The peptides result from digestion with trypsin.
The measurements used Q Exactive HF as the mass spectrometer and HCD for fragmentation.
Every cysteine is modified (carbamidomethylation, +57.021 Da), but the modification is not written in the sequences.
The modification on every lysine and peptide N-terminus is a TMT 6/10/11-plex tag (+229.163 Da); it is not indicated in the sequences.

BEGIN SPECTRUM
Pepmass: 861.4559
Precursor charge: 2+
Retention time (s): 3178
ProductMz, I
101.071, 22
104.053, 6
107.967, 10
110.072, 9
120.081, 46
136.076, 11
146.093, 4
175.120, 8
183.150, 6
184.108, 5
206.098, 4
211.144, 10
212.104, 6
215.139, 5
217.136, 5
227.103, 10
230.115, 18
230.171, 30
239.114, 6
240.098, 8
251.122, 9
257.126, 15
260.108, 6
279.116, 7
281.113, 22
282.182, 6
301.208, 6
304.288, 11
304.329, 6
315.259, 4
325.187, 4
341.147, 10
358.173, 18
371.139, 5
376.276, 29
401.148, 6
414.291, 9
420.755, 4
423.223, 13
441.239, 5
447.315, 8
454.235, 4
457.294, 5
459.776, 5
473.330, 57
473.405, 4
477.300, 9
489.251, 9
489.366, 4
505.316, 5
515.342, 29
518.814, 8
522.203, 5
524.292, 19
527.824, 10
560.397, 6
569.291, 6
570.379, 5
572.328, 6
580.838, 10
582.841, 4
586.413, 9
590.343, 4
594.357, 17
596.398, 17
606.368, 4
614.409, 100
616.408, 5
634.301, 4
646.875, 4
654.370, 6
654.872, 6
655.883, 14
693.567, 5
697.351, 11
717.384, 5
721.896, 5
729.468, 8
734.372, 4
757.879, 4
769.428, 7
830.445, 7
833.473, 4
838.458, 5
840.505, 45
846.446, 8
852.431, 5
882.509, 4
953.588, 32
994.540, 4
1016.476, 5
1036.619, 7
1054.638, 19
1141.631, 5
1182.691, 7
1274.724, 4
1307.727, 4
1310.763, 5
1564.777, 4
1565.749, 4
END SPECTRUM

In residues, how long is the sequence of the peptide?
The peptide has 13 residues.

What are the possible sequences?
ALTVPELTQQMFD, firm

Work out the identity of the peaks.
{"b4": 614.409, "imm. F": 120.081, "b6": 840.505, "b7": 953.588, "intact tag": 230.171, "b3": 515.342, "imm. Q": 101.071, "y2": 281.113, "b8": 1054.638, "internal TQQ": 358.173, "b4-H2O": 596.398, "internal PELTQQ": 697.351, "b2": 414.291, "a4": 586.413, "b9": 1182.691, "b8-H2O": 1036.619, "imm. M": 104.053, "internal PELTQ": 569.291, "b1": 301.208, "y4-H2O": 522.203, "internal PELT": 441.239, "b10": 1310.763}